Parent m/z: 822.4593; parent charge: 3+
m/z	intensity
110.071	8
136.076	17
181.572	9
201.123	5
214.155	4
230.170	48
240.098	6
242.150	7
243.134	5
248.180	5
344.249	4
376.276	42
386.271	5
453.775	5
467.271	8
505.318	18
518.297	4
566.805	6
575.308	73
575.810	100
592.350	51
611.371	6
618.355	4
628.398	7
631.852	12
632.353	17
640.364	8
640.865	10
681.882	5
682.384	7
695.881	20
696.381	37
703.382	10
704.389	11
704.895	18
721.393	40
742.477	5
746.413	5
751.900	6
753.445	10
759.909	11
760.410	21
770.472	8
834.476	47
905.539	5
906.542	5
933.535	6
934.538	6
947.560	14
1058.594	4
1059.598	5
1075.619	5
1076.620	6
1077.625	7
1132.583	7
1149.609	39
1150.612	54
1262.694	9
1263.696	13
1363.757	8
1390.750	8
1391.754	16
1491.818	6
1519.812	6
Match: (+229.16)-RLEAAYTDLQQILESEK(+229.16) - 99%
Formula: C103[13C]8H183N25[15N]2O35
Monoisotopic mass: 2464.3579 Da
Protein: Tubulin-specific chaperone A (Tbca, P48428)
Taxon: Mus musculus
Neutral mass: 2464.356 Da
Stretches of unproven order: L2-E3, T7-D8
Assignments: 376.28: y1, 505.32: y2, 592.35: y3, 721.39: y4, 834.48: y5, 947.56: y6, 1075.62: y7, 386.27: b1, 628.40: b3, 770.47: b5, 933.54: b6, 467.27: b6^2+, 1149.61: b8, 575.31: b8^2+, 1262.69: b9, 631.85: b9^2+, 1390.75: b10, 695.88: b10^2+, 759.91: b11^2+, 703.38: y4-H2O, 1058.59: y7-NH3, 611.37: b3-NH3, 753.45: b5-NH3, 1132.58: b8-NH3, 742.48: a5, 905.54: a6, 214.16: LQ-CO internal, 242.15: LQ internal, 243.13: LE internal, 136.08: Y immonium, 230.17: cleaved tag, 575.81: b8^2+ iso1, 632.35: b9^2+ iso1, 906.54: a6 iso1, 934.54: b6 iso1, 1059.60: y7-NH3 iso1, 1076.62: y7 iso1, 1077.63: y7 iso2, 1150.61: b8 iso1

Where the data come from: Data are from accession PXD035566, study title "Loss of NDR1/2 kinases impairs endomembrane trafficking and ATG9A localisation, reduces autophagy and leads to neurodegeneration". Sample species: Mus musculus. The sample: strain: C57BL/6J background; material: hippocampus; time: postnatal day 20; extract: total proteome (phospho-enrichment flow-through), high-pH reversed-phase fraction; tmt mix: 5 control and 5 Ndr1/2 double knockout hippocampi; fraction: high-pH fraction 4. Digestion protease: trypsin. The instrument was Orbitrap Eclipse, and the fragmentation method was HCD.